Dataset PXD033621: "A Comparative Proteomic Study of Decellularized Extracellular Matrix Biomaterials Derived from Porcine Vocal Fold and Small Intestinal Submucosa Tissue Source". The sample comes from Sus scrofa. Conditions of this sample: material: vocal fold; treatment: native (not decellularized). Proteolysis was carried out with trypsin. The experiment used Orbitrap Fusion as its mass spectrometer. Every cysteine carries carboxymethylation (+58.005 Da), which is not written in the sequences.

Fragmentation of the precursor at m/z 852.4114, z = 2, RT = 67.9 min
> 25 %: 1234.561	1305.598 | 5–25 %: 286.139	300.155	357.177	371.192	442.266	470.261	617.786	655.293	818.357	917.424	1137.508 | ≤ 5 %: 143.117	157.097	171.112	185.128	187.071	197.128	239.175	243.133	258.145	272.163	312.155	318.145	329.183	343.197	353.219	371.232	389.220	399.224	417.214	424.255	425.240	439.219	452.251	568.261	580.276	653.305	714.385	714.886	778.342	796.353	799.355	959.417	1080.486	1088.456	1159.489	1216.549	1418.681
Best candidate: VGEIAPGYVYSEYEK (prob. 0.99)
Theoretical neutral mass: 1702.8090 Da
Cleavages seen: 11 of 14
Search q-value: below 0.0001
Observed mass: 1702.808 Da
Interpreted peaks:
mz,ion
157.10,b2
185.13,int. IA
187.07,int. GE
243.13,int. EI
258.15,a3
286.14,b3
300.16,int. GEI
318.15,int. PGY
371.19,int. GEIA
399.22,b4
417.21,int. PGYV
439.22,y3
442.27,a5
452.25,b5-H2O
470.26,b5
568.26,y4
580.28,int. PGYVY
617.79,y10²⁺
653.31,y11²⁺
655.29,y5
818.36,y6
917.42,y7
1080.49,y8
1137.51,y9
1216.55,y10-H2O
1234.56,y10
1305.60,y11
1418.68,y12